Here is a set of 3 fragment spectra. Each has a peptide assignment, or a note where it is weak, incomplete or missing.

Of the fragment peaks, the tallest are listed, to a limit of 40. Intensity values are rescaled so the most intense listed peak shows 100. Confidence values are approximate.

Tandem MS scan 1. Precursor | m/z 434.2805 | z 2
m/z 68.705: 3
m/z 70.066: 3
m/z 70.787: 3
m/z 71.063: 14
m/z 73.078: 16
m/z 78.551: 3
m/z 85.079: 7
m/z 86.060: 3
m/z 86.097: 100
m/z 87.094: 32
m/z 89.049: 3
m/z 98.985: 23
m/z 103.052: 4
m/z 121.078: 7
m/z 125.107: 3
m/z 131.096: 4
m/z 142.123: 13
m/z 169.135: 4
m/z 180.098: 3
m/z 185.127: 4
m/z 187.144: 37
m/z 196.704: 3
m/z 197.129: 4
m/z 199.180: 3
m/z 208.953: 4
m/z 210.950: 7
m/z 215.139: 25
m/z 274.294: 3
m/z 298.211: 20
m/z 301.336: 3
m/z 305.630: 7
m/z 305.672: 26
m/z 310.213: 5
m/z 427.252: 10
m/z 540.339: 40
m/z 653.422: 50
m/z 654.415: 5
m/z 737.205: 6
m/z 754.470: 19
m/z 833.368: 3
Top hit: unidentified

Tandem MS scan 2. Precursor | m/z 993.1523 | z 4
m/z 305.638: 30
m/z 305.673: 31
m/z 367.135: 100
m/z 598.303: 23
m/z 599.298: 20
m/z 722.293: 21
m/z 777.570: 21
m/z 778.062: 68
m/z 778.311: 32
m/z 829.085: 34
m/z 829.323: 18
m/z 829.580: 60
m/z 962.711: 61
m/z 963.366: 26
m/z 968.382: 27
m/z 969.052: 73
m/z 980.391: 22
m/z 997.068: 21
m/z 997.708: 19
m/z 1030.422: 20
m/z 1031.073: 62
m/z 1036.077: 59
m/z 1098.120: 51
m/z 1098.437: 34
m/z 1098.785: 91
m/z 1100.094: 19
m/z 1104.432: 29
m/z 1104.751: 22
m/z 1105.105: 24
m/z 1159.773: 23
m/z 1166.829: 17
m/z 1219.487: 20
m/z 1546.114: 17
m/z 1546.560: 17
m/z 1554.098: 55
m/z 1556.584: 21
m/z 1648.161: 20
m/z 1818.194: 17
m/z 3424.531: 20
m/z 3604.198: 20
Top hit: not identified

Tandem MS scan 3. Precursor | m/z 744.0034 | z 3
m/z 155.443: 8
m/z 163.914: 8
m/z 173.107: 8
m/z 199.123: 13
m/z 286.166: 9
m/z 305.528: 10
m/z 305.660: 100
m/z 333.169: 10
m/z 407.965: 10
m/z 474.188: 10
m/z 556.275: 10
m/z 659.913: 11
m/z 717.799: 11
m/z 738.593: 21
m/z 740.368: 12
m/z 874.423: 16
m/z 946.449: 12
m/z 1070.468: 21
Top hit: not identified

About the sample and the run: Biological source: Anopheles gambiae str. PEST. Atria dissected in ammonium bicarbonate, split into supernatant and pellet; RapiGest, DTT/iodoacetamide, trypsin digestion, MCX SPE; 180-min nanoLC-MS/MS DDA on C12 column, Q Exactive HF; two analytical replicates; NSAF quantification. Conditions of this sample: material: female atrium (lower reproductive tract); treatment: none (virgin female); extract: pellet (insoluble fraction). Digestion was done with trypsin. Instrument and fragmentation method: Q Exactive HF, HCD.